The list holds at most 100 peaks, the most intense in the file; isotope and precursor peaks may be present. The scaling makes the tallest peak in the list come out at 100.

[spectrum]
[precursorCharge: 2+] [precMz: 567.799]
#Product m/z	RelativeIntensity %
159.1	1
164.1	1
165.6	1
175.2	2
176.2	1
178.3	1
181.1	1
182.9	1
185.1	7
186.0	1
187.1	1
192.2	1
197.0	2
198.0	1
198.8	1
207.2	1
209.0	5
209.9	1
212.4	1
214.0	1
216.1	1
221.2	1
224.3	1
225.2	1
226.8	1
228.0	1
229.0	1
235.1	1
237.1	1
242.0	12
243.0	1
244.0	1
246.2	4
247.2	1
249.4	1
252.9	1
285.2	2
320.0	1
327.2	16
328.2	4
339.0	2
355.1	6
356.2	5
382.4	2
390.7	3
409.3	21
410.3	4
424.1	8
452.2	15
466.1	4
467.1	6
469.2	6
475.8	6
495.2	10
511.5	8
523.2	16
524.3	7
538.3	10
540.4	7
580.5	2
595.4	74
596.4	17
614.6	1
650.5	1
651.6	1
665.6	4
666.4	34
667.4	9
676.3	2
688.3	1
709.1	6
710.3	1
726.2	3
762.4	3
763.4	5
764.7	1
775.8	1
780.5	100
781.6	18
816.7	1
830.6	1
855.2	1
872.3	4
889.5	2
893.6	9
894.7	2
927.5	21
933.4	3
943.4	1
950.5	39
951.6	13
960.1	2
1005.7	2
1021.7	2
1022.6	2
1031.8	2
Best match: LAGLNAGQ(deam)YAR
How sure: near certain
Cleavages seen: 10 of 10 | Organism: Bacillus subtilis | Observed mass: 1133.583 Da | Order not fixed by the main ion series: none
Peak labels: 780.5 y7, 595.4 y5, 950.5 y9, 666.4 y6, 409.3 y3, 781.6 y7+i, 596.4 y5+i, 327.2 a4, 523.2 b6-NH3, 452.2 b5-NH3, 951.6 y9+i, 242.0 b3, 538.3 y4, 667.4 y6+i, 893.6 y8, 511.5 y10²⁺, 540.4 b6, 524.3 b6-NH3+i, 185.1 b2, 355.1 b4, 469.2 b5, 475.8 y9²⁺, 763.4 y7-NH3, 410.3 y3+i, 246.2 y2, 726.2 b8, 762.4 y7-H2O, 933.4 y9-NH3, 390.7 y7²⁺, 175.2 y1, 894.7 y8+i, 889.5 b9, 580.5 b7-NH3

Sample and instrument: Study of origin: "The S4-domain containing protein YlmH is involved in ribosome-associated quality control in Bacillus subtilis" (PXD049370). Sample: Bacillus subtilis subsp. subtilis str. 168. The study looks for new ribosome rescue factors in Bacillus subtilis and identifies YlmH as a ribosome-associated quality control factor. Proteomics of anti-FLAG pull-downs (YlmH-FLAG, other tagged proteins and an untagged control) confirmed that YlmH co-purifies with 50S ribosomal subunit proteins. FLAG-tagged protein pulled down with anti-FLAG M2 beads from LB-grown cells, SDS-PAGE, in-gel trypsin digestion, C18 cleanup; Easy-nLC 1200, 50 cm C18 column, 60 min gradient, Q Exactive Plus, HCD, label-free. Conditions of this sample: strain: 168; material: cells; medium: LB; extract: anti-FLAG affinity pull-down, in-gel tryptic digest. enzyme=trypsin. For these measurements the instrument was Q Exactive Plus. Fragment masses are of low resolution, good to about 0.5 m/z.